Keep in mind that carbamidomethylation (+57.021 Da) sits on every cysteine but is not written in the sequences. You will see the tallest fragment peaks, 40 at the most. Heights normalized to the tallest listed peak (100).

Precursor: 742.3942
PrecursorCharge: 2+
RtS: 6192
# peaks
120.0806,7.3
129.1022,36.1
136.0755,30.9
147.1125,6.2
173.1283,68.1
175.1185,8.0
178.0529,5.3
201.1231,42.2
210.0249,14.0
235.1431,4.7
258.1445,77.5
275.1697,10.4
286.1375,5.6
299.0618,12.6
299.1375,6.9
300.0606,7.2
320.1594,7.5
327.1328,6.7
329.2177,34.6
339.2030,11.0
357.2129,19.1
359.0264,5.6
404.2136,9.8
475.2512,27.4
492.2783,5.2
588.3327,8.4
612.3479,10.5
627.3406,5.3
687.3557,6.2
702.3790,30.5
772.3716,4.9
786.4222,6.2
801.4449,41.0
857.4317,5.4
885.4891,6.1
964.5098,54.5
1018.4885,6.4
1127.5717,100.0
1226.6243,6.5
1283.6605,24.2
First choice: SLGVYYVNIAEGAK
Conf.: 99%
Next best: none in contention
PTMs: none
Chemical formula: C68H106N16O21
Error: +1.3 ppm
Matched intensity: 83%
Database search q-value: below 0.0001
Protein match: Outer membrane protein assembly factor BamC (PA1011, Q9I4W2)
Residues: 292-305
Taxon: Pseudomonas aeruginosa
Labelled peaks:
ion	m/z
y1+	147.1125
y3+	275.1697
y4+	404.2136
y5+	475.2512
y6+	588.3327
y7+	702.3790
y8+	801.4449
y9+	964.5098
y10+	1127.5717
y12+	1283.6605
b2+	201.1231
b3+	258.1445
b4+	357.2129
y1-H2O+	129.1022
b4-H2O+	339.2030
a2+	173.1283
a4+	329.2177
internal YY-CO	299.1375
internal GVY	320.1594
internal YY	327.1328
imm. Y	136.0755

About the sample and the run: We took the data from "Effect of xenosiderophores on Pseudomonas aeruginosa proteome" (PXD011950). The specimen is from Pseudomonas aeruginosa PAO1. Recorded for this sample: strain: PAO1; material: cell lysate; medium: iron-starvation medium. Proteolysis was carried out with trypsin. Spectrometer: Q Exactive.